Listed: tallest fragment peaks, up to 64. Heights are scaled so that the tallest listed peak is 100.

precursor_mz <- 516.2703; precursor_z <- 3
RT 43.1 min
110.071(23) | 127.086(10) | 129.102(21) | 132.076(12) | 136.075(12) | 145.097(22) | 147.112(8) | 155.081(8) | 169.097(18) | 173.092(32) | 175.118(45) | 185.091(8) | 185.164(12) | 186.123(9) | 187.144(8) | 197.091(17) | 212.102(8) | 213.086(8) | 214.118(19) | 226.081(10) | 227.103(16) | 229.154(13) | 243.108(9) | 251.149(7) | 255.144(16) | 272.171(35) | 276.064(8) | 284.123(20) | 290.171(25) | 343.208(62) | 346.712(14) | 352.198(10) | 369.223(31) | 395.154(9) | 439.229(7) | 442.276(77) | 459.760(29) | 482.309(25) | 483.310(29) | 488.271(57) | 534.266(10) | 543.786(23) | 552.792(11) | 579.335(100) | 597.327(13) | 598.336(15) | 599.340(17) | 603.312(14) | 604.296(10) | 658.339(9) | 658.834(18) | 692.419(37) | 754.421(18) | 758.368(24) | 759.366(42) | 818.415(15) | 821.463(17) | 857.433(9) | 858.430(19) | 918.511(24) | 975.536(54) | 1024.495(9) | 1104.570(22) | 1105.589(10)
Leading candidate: VNQTEGPELHVAPR, probability 99%
Mods: none | Calculated monoisotopic mass: 1545.7900 Da | Precursor mass error: -0.6 ppm | Matched intensity: 63% | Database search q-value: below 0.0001 | Neutral mass: 1545.789 Da | Stretches of unproven order: V1-N2
Peak annotations: H immonium (110.071); int. GP-CO (127.086); int. GP (155.081); int. AP (169.097); y1 (175.118); a2 (186.123); b2-NH3 (197.091); b2 (214.118); int. PE (227.103); int. NQ (243.108); int. LH (251.149); y2-NH3 (255.144); y2 (272.171); int. EGP (284.123); y5^2+ (290.171); y3 (343.208); y6^2+ (346.712); y4 (442.276); y8^2+ (459.760); y9^2+ (488.271); y10-H2O^2+ (543.786); y10^2+ (552.792); y5 (579.335); y11^2+ (603.312); y12-H2O^2+ (658.339); y12-NH3^2+ (658.834); y6 (692.419); y7 (821.463); y8 (918.511); y9 (975.536); y10 (1104.570)

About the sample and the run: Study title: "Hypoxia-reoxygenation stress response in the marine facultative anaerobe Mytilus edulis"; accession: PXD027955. Origin (species): Mytilus edulis. Recorded for this sample: material: digestive gland mitochondria; extract: phosphoprotein enrichment; treatment: normoxic control. Protease for the digest: trypsin. Which instrument? Q Exactive.